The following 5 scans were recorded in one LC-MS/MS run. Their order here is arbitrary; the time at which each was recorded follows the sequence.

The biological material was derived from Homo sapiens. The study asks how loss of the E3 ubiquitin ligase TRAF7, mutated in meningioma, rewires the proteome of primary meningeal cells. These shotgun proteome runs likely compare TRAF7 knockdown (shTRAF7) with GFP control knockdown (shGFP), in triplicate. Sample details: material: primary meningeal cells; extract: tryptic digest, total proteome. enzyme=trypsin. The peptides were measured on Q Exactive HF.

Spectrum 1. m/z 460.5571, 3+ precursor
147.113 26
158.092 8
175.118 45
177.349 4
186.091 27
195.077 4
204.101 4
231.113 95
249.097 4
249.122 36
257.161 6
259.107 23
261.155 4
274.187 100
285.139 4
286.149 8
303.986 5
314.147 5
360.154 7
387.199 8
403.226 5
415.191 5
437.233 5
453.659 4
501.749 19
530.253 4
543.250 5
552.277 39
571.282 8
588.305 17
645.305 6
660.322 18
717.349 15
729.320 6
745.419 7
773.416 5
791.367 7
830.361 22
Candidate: EFTEREQGEVR, probability 99%
Peaks accounted for: y1-NH3 at 158.092 | y1 at 175.118 | a2 at 249.122 | y2-NH3 at 257.161 | b2-H2O at 259.107 | y2 at 274.187 | y5-NH3(2+) at 286.149 | b3-H2O at 360.154 | int TER at 387.199 | y3 at 403.226 | int ERE at 415.191 | y7(2+) at 437.233 | y8(2+) at 501.749 | int EREQ at 543.250 | y9(2+) at 552.277 | y5-NH3 at 571.282 | y5 at 588.305 | b5-H2O at 645.305 | y6 at 717.349
Recorded at 41.3 min

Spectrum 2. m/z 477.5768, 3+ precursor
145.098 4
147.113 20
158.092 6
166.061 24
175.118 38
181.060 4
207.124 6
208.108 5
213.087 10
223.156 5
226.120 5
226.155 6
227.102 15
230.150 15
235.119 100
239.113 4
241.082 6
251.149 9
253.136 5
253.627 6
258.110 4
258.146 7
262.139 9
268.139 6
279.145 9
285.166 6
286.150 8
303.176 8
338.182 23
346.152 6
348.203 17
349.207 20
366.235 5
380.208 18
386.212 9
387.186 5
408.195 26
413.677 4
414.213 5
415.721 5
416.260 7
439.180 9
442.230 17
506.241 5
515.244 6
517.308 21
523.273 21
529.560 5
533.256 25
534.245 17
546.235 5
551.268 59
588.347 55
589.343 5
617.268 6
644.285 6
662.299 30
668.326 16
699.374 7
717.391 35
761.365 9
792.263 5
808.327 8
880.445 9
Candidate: QREHYEATIQR, probability 99%
Peaks accounted for: y1-NH3 at 158.092 | y1 at 175.118 | b2-NH3 at 268.139 | b2 at 285.166 | y2-NH3 at 286.150 | y2 at 303.176 | a3 at 386.212 | b6-NH3(2+) at 413.677 | b3 at 414.213 | y3 at 416.260 | y4 at 517.308 | a4 at 523.273 | b4-H2O at 533.256 | b4-NH3 at 534.245 | b4 at 551.268 | y5 at 588.347 | y6-H2O at 699.374 | y6 at 717.391 | y7 at 880.445
Further peaks fit a co-eluting peptide: TKPDPEVEEQEK (3+), giving y1 at 147.113 | b2 at 230.150 | b4 at 442.230 | y5 at 662.299 | b6 at 668.326 | y6 at 761.365
Recorded at 37.4 min

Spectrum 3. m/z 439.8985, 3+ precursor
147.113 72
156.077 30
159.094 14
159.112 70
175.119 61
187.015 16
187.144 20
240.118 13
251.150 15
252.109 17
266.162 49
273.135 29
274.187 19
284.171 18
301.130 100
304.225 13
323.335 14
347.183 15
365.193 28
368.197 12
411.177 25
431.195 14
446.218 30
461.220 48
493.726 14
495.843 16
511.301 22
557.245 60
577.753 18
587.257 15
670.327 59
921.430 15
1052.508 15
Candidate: HYQQLHNIHK, probability 99%
Peaks accounted for: y1 at 147.113 | int LH at 251.150 | int HN at 252.109 | y2-H2O at 266.162 | a2 at 273.135 | y2 at 284.171 | b2 at 301.130 | int LHN at 365.193 | b3-H2O at 411.177 | b7(2+) at 461.220 | y4 at 511.301 | b4 at 557.245 | b5 at 670.327 | b7 at 921.430
Recorded at 32.0 min

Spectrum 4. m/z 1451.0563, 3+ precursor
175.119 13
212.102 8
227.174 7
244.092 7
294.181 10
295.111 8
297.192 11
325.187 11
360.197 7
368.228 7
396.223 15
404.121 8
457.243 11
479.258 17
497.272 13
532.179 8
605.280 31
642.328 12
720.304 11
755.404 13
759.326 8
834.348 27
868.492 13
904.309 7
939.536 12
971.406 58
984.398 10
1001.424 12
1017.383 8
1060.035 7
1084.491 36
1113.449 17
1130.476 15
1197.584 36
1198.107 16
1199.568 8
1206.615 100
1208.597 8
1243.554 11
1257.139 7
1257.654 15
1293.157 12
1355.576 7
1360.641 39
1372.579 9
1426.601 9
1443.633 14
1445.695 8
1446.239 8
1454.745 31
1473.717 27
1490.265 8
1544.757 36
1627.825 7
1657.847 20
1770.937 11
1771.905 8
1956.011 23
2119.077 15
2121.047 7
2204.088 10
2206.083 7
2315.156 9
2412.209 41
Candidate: LLDQC(cam)ENQELEAPGGIATPPVYGQLLALYLLHNDMNNAR, probability 99%
Peaks accounted for: y1 at 175.119 | int PGG at 212.102 | b2 at 227.174 | int DQ at 244.092 | int PPV at 294.181 | int PGGI at 325.187 | y3 at 360.197 | int PGGIA at 396.223 | int DQC(cam) at 404.121 | int PPVY at 457.243 | int PGGIAT at 497.272 | int QC(cam)EN at 532.179 | y5 at 605.280 | y6 at 720.304 | b6 at 759.326 | y7 at 834.348 | y8 at 971.406 | b8-NH3 at 984.398 | b8 at 1001.424 | y18(2+) at 1060.035 | y9 at 1084.491 | b9-NH3 at 1113.449 | b9 at 1130.476 | y10 at 1197.584 | y21-NH3(2+) at 1198.107 | y21(2+) at 1206.615 | b10 at 1243.554 | y22(2+) at 1257.139 | b11-NH3 at 1355.576 | y11 at 1360.641 | b11 at 1372.579 | b12-NH3 at 1426.601 | b12 at 1443.633 | y27-NH3(2+) at 1446.239 | y27(2+) at 1454.745 | y12 at 1473.717 | y28(2+) at 1490.265 | y13 at 1544.757 | y14 at 1657.847 | y15 at 1770.937 | y17 at 1956.011 | y18 at 2119.077 | y20 at 2315.156 | y21 at 2412.209
Recorded at 139.1 min

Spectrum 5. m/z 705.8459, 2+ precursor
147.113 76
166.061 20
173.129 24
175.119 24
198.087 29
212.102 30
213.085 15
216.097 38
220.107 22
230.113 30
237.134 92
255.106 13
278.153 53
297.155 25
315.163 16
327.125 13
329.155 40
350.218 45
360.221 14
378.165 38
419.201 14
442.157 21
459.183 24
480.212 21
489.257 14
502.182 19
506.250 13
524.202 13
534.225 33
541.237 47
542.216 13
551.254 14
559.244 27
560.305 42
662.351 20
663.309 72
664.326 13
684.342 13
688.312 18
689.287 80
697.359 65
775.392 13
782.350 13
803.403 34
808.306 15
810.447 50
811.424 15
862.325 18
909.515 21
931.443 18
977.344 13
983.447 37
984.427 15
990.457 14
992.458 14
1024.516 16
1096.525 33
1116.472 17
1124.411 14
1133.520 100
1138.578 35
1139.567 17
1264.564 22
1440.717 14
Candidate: NTVINSEFSQSGK, probability 99%
Peaks accounted for: y1 at 147.113 | b2-H2O at 198.087 | b2 at 216.097 | b3-H2O at 297.155 | b3 at 315.163 | y5 at 506.250 | y7 at 782.350 | y9 at 983.447 | b9 at 992.458 | y10 at 1096.525 | b12 at 1264.564
Recorded at 63.8 min